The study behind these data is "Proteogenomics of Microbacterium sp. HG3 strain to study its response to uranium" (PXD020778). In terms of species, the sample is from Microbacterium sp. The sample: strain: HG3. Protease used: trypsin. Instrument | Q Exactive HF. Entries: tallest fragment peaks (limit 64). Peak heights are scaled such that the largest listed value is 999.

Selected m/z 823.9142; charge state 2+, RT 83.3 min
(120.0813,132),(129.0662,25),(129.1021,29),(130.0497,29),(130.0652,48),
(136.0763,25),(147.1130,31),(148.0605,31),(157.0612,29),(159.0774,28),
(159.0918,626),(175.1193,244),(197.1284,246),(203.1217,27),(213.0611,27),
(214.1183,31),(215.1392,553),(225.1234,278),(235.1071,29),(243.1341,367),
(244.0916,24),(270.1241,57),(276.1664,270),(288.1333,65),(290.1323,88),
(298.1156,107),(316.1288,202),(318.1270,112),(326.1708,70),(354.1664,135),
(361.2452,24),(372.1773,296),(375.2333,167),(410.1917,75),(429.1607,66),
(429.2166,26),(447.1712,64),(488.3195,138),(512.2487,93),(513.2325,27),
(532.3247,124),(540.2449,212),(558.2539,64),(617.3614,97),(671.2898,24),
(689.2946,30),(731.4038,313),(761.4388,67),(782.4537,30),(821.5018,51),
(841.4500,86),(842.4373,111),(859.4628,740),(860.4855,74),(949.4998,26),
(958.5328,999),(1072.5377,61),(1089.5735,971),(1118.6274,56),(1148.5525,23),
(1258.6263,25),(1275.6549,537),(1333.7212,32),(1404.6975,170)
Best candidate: ELEWMVQNELVTR
How sure: almost certain, 99%
Elemental formula: C72H115N19O23S; Calculated monoisotopic mass: 1645.8134 Da; Share of listed intensity explained: 83%
Marked peaks:
(120.0813,132) <?>,(129.0662,25) <?>,(129.1021,29) <?>,(130.0497,29) <?>,(130.0652,48) <?>,
(136.0763,25) <?>,(147.1130,31) <?>,(148.0605,31) <?>,(157.0612,29) <?>,(159.0774,28) <?>,
(159.0918,626) <imm. W>,(175.1193,244) <y1>,(197.1284,246) <?>,(203.1217,27) <?>,(213.0611,27) <?>,
(214.1183,31) <?>,(215.1392,553) <a2>,(225.1234,278) <b2-H2O>,(235.1071,29) <?>,(243.1341,367) <b2>,
(244.0916,24) <internal NE>,(270.1241,57) <?>,(276.1664,270) <y2>,(288.1333,65) <internal EW-CO>,(290.1323,88) <internal WM-CO>,
(298.1156,107) <?>,(316.1288,202) <internal EW>,(318.1270,112) <internal WM>,(326.1708,70) <?>,(354.1664,135) <b3-H2O>,
(361.2452,24) <?>,(372.1773,296) <b3>,(375.2333,167) <y3>,(410.1917,75) <?>,(429.1607,66) <internal EWM-H2O>,
(429.2166,26) <internal LEW>,(447.1712,64) <internal EWM>,(488.3195,138) <y4>,(512.2487,93) <?>,(513.2325,27) <?>,
(532.3247,124) <?>,(540.2449,212) <b4-H2O>,(558.2539,64) <b4>,(617.3614,97) <y5>,(671.2898,24) <b5-H2O>,
(689.2946,30) <b5>,(731.4038,313) <y6>,(761.4388,67) <?>,(782.4537,30) <?>,(821.5018,51) <?>,
(841.4500,86) <y7-H2O>,(842.4373,111) <y7-NH3>,(859.4628,740) <y7>,(860.4855,74) <?>,(949.4998,26) <?>,
(958.5328,999) <y8>,(1072.5377,61) <y9-NH3>,(1089.5735,971) <y9>,(1118.6274,56) <?>,(1148.5525,23) <?>,
(1258.6263,25) <y10-NH3>,(1275.6549,537) <y10>,(1333.7212,32) <?>,(1404.6975,170) <y11>
Apparently also in the isolation window: GGVAVARPLPAEVDFEVGETITIK, 3+, precursor 823.45. Ions: 147.1130 y1; 214.1183 b3; 361.2452 y3; 761.4388 y7; 821.5018 b9; 1118.6274 b12